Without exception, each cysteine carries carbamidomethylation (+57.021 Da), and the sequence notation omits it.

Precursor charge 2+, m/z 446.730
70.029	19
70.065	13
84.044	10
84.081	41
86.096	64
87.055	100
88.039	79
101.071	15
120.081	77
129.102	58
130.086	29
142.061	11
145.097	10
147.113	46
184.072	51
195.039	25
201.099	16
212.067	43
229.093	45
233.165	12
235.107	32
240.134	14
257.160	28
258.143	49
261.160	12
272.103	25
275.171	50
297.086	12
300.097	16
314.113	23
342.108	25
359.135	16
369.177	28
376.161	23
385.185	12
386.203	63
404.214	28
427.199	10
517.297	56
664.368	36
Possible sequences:
- NNFLEQK (prob. 99%)
Formula: C39H61N11O13; Calculated monoisotopic mass: 891.4450 Da; Matched intensity: 69%; Bond coverage: 5 of 6; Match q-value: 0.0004; Protein match: Bifunctional DNA-directed RNA polymerase subunit beta-beta' (rpoBC, O25806); Protein positions: 1044-1050; Neutral mass: 891.445 Da; Order taken from the database: none
Fragment annotation:
| m/z | ion |
|---|---|
| 84.044 | imm E-H2O |
| 84.081 | imm K-NH3 |
| 86.096 | imm L/I |
| 87.055 | a1 |
| 101.071 | imm Q |
| 120.081 | imm F |
| 129.102 | y1-H2O |
| 130.086 | y1-NH3 |
| 147.113 | y1 |
| 201.099 | a2 |
| 212.067 | b2-NH3 |
| 229.093 | b2 |
| 233.165 | int FL-CO |
| 257.160 | y2-H2O |
| 258.143 | y2-NH3 |
| 261.160 | int FL |
| 275.171 | y2 |
| 359.135 | b3-NH3 |
| 376.161 | b3 |
| 386.203 | y3-H2O |
| 404.214 | y3 |
| 517.297 | y4 |
| 664.368 | y5 |

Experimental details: The proteins underwent trypsin digestion.